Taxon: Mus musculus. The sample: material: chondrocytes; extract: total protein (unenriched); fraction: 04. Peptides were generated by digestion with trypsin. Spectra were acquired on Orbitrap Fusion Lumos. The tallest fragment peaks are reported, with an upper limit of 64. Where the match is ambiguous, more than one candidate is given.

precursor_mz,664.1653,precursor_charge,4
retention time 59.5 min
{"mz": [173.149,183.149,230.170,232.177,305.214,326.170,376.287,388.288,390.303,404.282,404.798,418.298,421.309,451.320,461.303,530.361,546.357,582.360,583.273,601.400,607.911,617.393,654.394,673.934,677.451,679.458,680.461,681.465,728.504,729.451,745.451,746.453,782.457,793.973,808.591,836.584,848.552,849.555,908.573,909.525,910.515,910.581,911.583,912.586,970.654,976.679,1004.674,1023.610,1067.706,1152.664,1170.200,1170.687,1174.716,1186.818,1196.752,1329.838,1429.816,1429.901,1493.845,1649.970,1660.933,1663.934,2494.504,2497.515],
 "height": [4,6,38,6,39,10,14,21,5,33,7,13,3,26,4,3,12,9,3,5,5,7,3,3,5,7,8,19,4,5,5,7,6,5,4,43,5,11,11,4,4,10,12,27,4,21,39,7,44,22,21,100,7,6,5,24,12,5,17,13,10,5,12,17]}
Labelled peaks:
  451.320 y1+ +K(+304.21)
  970.654 y3+ +SK(+304.21)
  1067.706 y4+ +P
  1196.752 y5+ +E
  1649.970 y9+
  404.282 b1+ +(+304.21)-V
  836.584 b2+ +K(+304.21)
  1004.674 b4+ +PA
  607.911 b6++ +PI
  1329.838 b7+ +D
  729.451 b8++ +Q
  793.973 b9++ +E
  654.394 y6-NH3++
  376.287 a1+
  808.591 a2+
  976.679 a4+
  326.170 internal PID
  583.273 internal PIDQE
  601.400 internal K(+304.21)PA
  617.393 internal PSK(+304.21)
  305.214 tag ion
Candidate: (+304.21)-VK(+304.21)PAPIDQEPSK(+304.21)K(+304.21), 0.99
Chemical formula: C96[13C]28H209N21[15N]8O32
Mass error: +0.0 ppm
Bonds covered: 9 of 12
Measured neutral mass: 2652.632 Da
Peptide ends: one end was not made by the enzyme
Residues whose order the peaks leave open: P3-A4, P5-I6, S11-K12